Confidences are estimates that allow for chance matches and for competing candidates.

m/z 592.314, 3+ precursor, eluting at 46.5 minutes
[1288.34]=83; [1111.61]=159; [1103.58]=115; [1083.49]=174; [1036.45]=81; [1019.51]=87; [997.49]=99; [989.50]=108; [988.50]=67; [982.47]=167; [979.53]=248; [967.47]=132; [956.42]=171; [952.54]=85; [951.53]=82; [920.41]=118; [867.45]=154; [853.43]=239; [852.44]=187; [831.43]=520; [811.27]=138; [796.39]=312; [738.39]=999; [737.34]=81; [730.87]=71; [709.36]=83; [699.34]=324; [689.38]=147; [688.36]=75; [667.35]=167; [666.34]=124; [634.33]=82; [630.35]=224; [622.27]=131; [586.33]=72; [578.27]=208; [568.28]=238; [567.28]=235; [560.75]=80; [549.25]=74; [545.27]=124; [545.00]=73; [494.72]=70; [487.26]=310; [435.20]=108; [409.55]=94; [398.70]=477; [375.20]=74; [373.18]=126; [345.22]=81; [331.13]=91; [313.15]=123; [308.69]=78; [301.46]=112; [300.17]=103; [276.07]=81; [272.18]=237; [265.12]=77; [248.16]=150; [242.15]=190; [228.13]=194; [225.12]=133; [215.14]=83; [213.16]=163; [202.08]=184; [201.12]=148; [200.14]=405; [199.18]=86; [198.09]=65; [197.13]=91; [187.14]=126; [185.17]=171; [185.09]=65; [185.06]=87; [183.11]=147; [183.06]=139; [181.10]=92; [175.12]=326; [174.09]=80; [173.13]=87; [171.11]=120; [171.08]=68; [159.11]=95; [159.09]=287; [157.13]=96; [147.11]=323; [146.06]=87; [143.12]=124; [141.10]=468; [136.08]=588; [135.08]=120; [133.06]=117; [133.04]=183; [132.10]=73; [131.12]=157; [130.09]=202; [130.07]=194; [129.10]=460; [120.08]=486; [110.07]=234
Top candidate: IWTDRPPLPPDNPTR
Estimated confidence: 99%
PTMs: none
Calculated mass: 1773.9162 Da
Intensity explained: 28%
Bonds covered: 8 of 14
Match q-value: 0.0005
Neutral mass: 1773.920 Da
Labelled peaks: 738.39: y13^2+ | 831.43: y14^2+ | 398.70: y7^2+ | 175.12: y1 | 699.34: y6 | 796.39: y7 | 487.26: y4 | 159.09: Imm-W | 979.53: b8 | 272.18: a2 | 630.35: y11^2+ | 373.18: int(TDR) | 313.15: int(NPT) | 1103.58: y10 | 989.50: y9-NH3 | 300.17: b2

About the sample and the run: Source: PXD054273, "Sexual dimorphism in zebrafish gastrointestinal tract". This one is from Danio rerio. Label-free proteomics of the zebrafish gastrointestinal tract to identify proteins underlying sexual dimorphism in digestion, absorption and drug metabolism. Cleavage enzyme: trypsin. How were the spectra acquired? On Q Exactive HF, using HCD.